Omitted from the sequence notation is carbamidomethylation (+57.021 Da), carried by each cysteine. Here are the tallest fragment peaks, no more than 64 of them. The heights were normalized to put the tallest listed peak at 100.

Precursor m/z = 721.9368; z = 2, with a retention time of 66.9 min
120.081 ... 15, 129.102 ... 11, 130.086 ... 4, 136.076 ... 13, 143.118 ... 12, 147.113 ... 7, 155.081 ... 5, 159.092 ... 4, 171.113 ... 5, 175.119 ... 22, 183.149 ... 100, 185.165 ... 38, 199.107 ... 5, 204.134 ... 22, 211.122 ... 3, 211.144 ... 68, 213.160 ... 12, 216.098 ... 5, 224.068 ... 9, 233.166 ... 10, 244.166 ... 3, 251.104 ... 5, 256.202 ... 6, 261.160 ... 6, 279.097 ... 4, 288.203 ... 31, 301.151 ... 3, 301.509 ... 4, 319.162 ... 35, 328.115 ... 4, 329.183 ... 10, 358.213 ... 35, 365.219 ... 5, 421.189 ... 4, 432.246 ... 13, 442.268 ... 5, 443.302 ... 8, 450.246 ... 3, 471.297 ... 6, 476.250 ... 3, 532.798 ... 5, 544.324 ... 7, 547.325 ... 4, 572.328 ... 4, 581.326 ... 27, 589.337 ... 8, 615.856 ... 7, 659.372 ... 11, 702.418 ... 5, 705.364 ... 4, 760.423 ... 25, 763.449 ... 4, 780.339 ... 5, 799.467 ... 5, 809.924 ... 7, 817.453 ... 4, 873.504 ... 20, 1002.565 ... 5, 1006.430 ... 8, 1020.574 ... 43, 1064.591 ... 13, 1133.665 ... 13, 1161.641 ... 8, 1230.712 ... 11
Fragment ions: 147.11 = y1, 204.13 = y2, 319.16 = y3, 432.25 = y4, 659.37 = y6, 760.42 = y7, 873.50 = y8, 1020.57 = y9, 1133.67 = y10, 1230.71 = y11, 615.86 = y11^2, 213.16 = b2, 129.10 = y1-H2O, 130.09 = y1-NH3, 301.15 = y3-H2O, 1002.57 = y9-H2O, 185.17 = a2, 329.18 = int(ITN), 358.21 = int(PLF), 442.27 = int(ITNL), 471.30 = int(IPLF), 476.25 = int(FITN), 120.08 = F immonium
Call: VIPLFITNLLDGK
Chance of being right: 99%
Mods: none
Calculated monoisotopic mass: 1441.8545 Da
Bonds covered: 10 of 12
Source protein: dTDP-glucose 4,6-dehydratase (rfbB, A0ABY6I541)
Organism: Streptomyces peucetius
Observed mass: 1441.859 Da
Order not shown by the fragments: V1-I2, N8-L9
Further peaks fit a co-eluting peptide: GLLPPGFSLLGFAR (2+, m/z 722.92): 171.11 = b2, 175.12 = y1, 450.25 = y4, 763.45 = y7, 1064.59 = y10, 1161.64 = y11

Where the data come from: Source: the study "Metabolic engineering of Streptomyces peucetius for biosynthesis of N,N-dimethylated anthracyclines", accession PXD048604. The material is from Streptomyces peucetius subsp. caesius. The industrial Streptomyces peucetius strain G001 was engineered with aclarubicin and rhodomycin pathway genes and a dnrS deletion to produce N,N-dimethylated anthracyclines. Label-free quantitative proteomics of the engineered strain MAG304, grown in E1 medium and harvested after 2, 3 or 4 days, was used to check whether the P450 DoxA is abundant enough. Protein cleavage by trypsin. How were the spectra acquired? On Q Exactive HF, using HCD.